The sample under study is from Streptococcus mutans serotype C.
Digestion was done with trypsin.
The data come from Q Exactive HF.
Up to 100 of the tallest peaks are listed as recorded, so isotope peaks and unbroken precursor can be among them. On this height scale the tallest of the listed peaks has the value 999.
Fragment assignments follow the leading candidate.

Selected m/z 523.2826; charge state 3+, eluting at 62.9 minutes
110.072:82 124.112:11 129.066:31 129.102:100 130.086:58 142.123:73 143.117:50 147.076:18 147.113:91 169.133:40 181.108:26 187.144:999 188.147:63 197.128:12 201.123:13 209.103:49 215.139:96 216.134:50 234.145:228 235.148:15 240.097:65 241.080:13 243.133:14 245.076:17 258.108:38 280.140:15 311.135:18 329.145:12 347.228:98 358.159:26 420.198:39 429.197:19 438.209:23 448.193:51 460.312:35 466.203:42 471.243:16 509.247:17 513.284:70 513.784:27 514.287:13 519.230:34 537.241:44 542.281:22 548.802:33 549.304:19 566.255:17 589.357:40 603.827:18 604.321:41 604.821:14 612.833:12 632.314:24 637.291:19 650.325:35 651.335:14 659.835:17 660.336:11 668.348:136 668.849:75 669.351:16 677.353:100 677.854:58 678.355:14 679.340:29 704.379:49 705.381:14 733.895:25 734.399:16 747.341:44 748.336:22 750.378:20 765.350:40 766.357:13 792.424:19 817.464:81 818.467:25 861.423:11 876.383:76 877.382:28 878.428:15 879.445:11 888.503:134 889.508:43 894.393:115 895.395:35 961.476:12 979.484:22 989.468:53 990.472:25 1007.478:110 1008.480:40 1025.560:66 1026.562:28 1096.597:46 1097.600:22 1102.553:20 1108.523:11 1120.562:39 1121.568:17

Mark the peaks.
mz,ion
147.11,y1
234.15,y2
347.23,y3
460.31,y4
589.36,y5
704.38,y6
817.46,y7
888.50,y8
1025.56,y9
513.28,y9^2
1096.60,y10
548.80,y10^2
612.83,y11^2
677.35,y12^2
733.90,y13^2
215.14,b2
979.48,b9
1108.52,b10
129.10,y1-H2O
130.09,y1-NH3
216.13,y2-H2O
603.83,y11-H2O^2
604.32,y11-NH3^2
668.35,y12-H2O^2
197.13,b2-H2O
961.48,b9-H2O
187.14,a2
181.11,int(AH-CO)
201.12,int(LS)
209.10,int(AH)
240.10,int(EQ-H2O)
243.13,int(IE)
245.08,int(DE)
258.11,int(EQ)
280.14,int(AHA)
311.14,int(EQA-H2O)
329.15,int(EQA)
358.16,int(LDE)
429.20,int(ALDE)
466.20,int(EQAH)
471.24,int(LDEI)
110.07,immonium H
188.15,a2 M+1
235.15,y2 M+1
513.78,y9^2 M+1
514.29,y9^2 M+2
549.30,y10^2 M+1
604.82,y11-NH3^2 M+1
668.85,y12-H2O^2 M+1
669.35,y12-H2O^2 M+2
677.85,y12^2 M+1
678.36,y12^2 M+2
705.38,y6 M+1
734.40,y13^2 M+1
818.47,y7 M+1
889.51,y8 M+1
1026.56,y9 M+1
1097.60,y10 M+1

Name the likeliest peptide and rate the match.
* TIEQAHALDEILSK (confidence 99%)